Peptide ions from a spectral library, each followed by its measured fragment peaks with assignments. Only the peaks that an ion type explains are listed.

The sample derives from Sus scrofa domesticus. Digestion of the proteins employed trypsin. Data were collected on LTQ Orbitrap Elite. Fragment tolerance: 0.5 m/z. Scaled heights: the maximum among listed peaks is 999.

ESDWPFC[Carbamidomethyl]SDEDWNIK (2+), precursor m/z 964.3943
314.14	38	b3-18
374.33	44	y3
490.23	123	a4
500.20	86	b4-18
518.13	82	b4
560.37	74	y4
597.25	29	b5-18
675.48	80	y5
706.05	700	y11^2
744.41	80	b6-18
745.45	33	b6-18 iso1
762.48	46	b6
799.08	294	y12^2
804.57	37	y6
904.55	81	b7-18
905.42	27	b7-18 iso1
919.60	84	y7
922.55	72	b7
923.52	43	b7 iso1
1006.51	301	y8
1007.63	136	y8 iso1
1166.61	193	y9
1167.58	136	y9 iso1
1313.77	79	y10
1314.69	42	y10 iso1
1368.72	40	b11
1392.80	26	y11-18
1410.70	999	y11
1411.71	627	y11 iso1
How sure: 99%

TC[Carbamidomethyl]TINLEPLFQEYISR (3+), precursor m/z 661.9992
375.34	113	y3
476.33	37	b4
538.33	126	y4
576.97	999	y9^2
590.41	59	b5
595.48	102	b10^2
641.65	89	y10^2
650.36	166	y5-17 or b11-18^2
667.45	56	y5
668.49	31	y5 iso1
703.48	113	b6
704.55	47	b6 iso1
795.44	172	y6
796.55	68	y6 iso1
805.58	99	b13^2
814.45	101	b7-18
815.55	113	b7-17
816.72	42	b7-17 iso1
832.44	298	b7
833.54	93	b7 iso1
862.23	257	y14^2 or b14^2
942.65	92	y7
943.69	68	y7 iso1
1042.70	76	b9
1152.72	159	y9
1153.87	73	y9 iso1
How sure: 99%